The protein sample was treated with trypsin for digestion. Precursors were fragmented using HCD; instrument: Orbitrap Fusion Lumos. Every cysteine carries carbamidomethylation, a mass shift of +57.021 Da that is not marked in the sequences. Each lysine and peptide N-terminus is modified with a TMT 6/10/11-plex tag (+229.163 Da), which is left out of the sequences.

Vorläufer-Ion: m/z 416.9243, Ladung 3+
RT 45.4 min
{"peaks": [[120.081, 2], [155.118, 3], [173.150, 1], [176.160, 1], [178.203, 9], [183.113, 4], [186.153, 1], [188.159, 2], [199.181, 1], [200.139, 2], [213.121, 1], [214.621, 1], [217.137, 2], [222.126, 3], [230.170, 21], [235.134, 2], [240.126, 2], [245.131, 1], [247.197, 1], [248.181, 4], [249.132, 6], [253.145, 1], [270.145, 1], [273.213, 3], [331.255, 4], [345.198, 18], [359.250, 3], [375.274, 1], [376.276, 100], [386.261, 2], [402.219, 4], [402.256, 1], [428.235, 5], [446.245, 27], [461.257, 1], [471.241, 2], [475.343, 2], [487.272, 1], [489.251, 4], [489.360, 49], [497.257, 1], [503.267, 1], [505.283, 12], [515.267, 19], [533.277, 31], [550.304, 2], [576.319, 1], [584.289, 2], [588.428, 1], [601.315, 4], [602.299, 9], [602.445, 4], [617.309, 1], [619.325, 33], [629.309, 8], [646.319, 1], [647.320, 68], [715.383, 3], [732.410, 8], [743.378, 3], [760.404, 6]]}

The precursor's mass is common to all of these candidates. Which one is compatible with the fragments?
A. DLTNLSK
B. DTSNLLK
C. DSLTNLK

Best fit: B

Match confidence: confident, 99%
Peaks accounted for:
m/z 230.170: whole tag
m/z 345.198: b1+
m/z 359.250: y1-NH3+
m/z 376.276: y1+
m/z 428.235: b2-H2O+
m/z 446.245: b2+
m/z 489.360: y2+
m/z 505.283: a3+
m/z 515.267: b3-H2O+
m/z 533.277: b3+
m/z 602.445: y3+
m/z 619.325: a4+
m/z 629.309: b4-H2O+
m/z 647.320: b4+
m/z 732.410: a5+
m/z 743.378: b5-NH3+
m/z 760.404: b5+